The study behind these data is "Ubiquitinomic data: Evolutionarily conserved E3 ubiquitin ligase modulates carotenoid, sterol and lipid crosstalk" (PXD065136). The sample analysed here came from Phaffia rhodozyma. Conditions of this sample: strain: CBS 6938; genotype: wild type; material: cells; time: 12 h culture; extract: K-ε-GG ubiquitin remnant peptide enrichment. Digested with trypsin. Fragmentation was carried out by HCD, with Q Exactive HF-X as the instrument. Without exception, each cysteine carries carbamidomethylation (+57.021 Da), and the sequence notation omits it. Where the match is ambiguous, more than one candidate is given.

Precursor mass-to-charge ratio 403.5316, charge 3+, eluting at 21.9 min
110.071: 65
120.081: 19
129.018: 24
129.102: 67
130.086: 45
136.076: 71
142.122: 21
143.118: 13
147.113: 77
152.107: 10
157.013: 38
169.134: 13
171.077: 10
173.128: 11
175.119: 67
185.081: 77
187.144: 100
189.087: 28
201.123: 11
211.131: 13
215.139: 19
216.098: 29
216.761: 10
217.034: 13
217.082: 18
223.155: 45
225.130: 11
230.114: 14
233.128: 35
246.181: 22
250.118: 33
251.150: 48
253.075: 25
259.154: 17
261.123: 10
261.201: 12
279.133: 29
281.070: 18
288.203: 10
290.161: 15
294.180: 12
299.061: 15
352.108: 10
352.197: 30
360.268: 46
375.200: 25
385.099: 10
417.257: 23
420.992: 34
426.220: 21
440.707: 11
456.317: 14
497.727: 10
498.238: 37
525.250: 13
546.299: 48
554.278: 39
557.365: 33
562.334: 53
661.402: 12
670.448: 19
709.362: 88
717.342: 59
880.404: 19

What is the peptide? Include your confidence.
LTNYYQNHR
Reliability: 99%
Competing matches: none

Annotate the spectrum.
- Imm-H, 110.071
- Imm-Y, 136.076
- y1, 175.119
- a2, 187.144
- b2, 215.139
- y3, 426.220
- y6^2+, 440.707
- y7^2+, 497.727
- y4, 554.278
- y5, 717.342
- y6, 880.404
Likely co-fragmented peptide: HITPLVK/2 at m/z 404.26, with y1 147.113, y2 246.181, b2 251.150, b3 352.197, y4 456.317, y5 557.365, b5 562.334, b6 661.402, y6 670.448